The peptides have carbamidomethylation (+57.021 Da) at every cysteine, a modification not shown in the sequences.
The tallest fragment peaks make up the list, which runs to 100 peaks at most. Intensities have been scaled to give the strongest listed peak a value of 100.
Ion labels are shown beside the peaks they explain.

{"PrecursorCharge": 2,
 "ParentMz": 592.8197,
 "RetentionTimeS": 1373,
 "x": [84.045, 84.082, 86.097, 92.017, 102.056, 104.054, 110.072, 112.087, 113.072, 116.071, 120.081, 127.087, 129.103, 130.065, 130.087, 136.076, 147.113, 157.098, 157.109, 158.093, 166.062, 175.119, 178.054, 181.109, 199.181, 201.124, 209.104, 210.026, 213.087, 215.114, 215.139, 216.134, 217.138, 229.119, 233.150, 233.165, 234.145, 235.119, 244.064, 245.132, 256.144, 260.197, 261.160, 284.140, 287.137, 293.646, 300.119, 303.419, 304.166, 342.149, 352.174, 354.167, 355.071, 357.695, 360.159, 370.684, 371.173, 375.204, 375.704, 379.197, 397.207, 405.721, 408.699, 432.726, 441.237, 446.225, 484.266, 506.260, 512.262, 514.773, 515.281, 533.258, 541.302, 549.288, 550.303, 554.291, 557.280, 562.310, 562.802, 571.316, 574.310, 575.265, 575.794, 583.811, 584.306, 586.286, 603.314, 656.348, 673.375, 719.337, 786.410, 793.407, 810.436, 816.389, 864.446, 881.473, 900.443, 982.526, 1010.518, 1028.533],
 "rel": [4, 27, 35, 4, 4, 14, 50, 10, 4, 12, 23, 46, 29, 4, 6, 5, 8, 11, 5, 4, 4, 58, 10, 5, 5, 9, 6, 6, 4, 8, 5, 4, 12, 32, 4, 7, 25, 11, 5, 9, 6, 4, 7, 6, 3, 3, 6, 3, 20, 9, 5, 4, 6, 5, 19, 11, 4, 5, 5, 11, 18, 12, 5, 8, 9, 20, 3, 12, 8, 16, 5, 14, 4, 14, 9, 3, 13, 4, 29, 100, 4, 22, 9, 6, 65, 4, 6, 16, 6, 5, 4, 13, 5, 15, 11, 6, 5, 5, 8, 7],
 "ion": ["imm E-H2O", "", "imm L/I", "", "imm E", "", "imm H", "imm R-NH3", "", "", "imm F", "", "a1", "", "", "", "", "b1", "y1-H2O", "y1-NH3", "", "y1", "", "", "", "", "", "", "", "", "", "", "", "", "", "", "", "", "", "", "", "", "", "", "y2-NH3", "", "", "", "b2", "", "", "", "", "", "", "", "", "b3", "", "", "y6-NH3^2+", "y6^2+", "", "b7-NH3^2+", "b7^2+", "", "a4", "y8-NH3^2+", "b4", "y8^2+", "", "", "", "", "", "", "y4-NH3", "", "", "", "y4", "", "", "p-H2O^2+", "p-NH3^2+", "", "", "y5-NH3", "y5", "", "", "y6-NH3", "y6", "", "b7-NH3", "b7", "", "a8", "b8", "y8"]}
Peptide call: (carb)-LFAHVNRER
P(correct): 0.90
PTMs: carbamylation on the N-terminus
Formula: C51H81N19O14
Theoretical neutral mass: 1183.6210 Da
Bonds covered: 7 of 8
Protein's organism: Candidatus Nitrospira
Neutral mass: 1183.625 Da

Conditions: The material is from Candidatus Nitrospira inopinata. Proteolysis: trypsin. The fragmentation method was HCD, and the measurements were made on Q Exactive HF.